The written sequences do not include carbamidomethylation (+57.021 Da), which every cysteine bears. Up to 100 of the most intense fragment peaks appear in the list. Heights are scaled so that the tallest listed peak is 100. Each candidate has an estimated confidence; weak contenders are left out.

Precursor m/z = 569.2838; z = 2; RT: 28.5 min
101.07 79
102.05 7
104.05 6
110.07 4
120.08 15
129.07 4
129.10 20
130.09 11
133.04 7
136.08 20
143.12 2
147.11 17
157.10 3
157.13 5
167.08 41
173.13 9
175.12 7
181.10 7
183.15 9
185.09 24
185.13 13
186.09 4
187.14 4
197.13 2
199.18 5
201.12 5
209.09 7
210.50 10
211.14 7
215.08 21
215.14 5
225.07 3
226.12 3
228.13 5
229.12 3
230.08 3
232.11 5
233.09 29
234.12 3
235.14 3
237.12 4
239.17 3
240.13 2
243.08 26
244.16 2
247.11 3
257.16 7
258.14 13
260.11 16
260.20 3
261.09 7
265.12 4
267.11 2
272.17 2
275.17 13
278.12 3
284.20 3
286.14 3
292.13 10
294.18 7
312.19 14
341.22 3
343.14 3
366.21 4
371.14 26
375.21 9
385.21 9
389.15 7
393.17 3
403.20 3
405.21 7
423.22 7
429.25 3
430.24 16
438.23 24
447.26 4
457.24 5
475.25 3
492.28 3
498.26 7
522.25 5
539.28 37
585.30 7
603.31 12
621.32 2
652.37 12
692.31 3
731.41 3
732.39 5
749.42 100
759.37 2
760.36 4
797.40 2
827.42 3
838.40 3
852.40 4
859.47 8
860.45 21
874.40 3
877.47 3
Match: EMQPLTYQK
Chance of being right: 0.99
Modified residues: none; Formula: C50H80N12O16S; Monoisotopic mass: 1136.5536 Da; Mass error: -0.5 ppm; Explained intensity: 67%; Cleavages seen: 7 of 8; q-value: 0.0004; Source protein: Enoyl-CoA hydratase, mitochondrial (LOC116298439, A0A6P8IBE5); Measured neutral mass: 1136.553 Da; Residues the ladder does not order: E1-M2
Marked peaks:
* 147.11 = y1
* 275.17 = y2
* 438.23 = y3
* 539.28 = y4
* 652.37 = y5
* 749.42 = y6
* 375.21 = y6++
* 877.47 = y7
* 261.09 = b2
* 389.15 = b3
* 129.10 = y1-H2O
* 130.09 = y1-NH3
* 257.16 = y2-H2O
* 258.14 = y2-NH3
* 522.25 = y4-NH3
* 731.41 = y6-H2O
* 732.39 = y6-NH3
* 366.21 = y6-H2O++
* 859.47 = y7-H2O
* 860.45 = y7-NH3
* 430.24 = y7-H2O++
* 243.08 = b2-H2O
* 371.14 = b3-H2O
* 102.05 = a1
* 233.09 = a2
* 183.15 = int. PL-CO
* 187.14 = int. LT-CO
* 197.13 = int. LT-H2O
* 211.14 = int. PL
* 215.14 = int. LT
* 226.12 = int. QP
* 232.11 = int. MQ-CO
* 237.12 = int. TY-CO
* 247.11 = int. TY-H2O
* 260.11 = int. MQ
* 265.12 = int. TY
* 292.13 = int. YQ
* 294.18 = int. PLT-H2O
* 312.19 = int. PLT
* 393.17 = int. TYQ
* 475.25 = int. PLTY
* 603.31 = int. PLTYQ
* 101.07 = Q immonium
* 104.05 = M immonium
* 136.08 = Y immonium

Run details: The sample under study is from Actinia fragacea. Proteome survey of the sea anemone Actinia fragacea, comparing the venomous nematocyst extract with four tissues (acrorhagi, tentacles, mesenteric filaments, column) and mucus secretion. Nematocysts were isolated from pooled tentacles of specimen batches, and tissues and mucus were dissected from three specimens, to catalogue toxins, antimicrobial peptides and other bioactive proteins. Conditions of this sample: material: nematocysts; extract: SDT buffer protein extract, trypsin digest. Digested with trypsin. Tandem mass spectra were obtained on Q Exactive HF.